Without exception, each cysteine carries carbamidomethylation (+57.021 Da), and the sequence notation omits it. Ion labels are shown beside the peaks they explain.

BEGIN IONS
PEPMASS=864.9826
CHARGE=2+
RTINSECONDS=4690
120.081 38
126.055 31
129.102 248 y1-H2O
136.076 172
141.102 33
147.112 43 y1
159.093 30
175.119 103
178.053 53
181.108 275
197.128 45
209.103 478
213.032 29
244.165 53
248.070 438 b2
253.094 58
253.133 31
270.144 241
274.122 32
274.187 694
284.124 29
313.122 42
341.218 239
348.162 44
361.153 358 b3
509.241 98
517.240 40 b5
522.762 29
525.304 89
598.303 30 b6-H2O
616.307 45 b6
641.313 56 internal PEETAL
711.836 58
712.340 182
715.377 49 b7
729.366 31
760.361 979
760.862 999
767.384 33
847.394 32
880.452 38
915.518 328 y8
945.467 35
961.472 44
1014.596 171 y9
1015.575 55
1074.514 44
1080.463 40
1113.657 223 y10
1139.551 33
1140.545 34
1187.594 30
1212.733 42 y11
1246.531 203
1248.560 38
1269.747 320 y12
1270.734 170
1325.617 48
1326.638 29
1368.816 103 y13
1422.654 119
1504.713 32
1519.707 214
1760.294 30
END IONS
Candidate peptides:
1. SCIVGVVVPEETALKK	99%
Modified residues: only the fixed ones
Elemental formula: C76H133N19O24S
Precursor error: +0.9 ppm
Share of listed intensity explained: 28%
Backbone bonds with an ion: 8 of 15
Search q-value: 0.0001
Protein's organism: Nematostella vectensis
Stretches of unproven order: S1-C2, P9-K15

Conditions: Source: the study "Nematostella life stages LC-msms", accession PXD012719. Organism: Nematostella vectensis. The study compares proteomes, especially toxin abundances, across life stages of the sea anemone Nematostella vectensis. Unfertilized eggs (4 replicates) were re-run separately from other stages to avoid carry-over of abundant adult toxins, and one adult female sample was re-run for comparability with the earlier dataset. Protein cleavage by trypsin. Instrument: Q Exactive, HCD.